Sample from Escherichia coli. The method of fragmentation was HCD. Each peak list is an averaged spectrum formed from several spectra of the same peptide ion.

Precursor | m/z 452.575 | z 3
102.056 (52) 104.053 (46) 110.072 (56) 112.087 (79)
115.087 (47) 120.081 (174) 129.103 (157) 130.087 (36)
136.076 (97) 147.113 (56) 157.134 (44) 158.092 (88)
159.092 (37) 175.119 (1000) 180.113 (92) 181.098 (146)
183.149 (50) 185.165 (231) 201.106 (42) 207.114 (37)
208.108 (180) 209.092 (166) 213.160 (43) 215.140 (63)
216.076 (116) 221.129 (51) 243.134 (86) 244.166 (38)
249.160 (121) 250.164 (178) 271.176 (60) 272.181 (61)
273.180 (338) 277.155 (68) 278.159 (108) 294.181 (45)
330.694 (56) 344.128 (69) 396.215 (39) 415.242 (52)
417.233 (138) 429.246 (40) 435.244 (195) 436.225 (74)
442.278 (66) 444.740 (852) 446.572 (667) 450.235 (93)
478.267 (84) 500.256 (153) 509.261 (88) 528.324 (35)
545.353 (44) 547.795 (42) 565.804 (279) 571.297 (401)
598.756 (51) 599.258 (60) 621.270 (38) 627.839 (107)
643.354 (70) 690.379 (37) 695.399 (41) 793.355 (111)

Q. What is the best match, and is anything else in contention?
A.
* QPLEPMDITRR [99%]

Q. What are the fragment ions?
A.
y1 175.119
y4 545.353
y4 2+ 273.180
y5 2+ 330.694
y6 2+ 396.215
y7 2+ 444.740
y8 2+ 509.261
y9 2+ 565.804
y1-NH3 158.092
y3-NH3 415.242
y4-NH3 528.324
y5-NH3 643.354
y7-NH3 2+ 436.225
y8-H2O 2+ 500.256
b2-H2O 208.108
b2-NH3 209.092
b4-H2O 450.235
b7-H2O 793.355
parent-H2O 3+ 446.572
internal IT 215.140
internal LE 243.134
internal PMD 344.128
E immonium 102.056
M immonium 104.053
R-NH3 immonium 112.087

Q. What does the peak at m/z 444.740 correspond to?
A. m/z 444.740 represents y7 2+, namely the last 7 residues (PMDITRR), charge 2+.

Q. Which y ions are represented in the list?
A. y1, y4, y5, y6, y7, y8 and y9.

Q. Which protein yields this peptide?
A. Aldehyde reductase YahK (yahK, P75691), residues 13 to 23.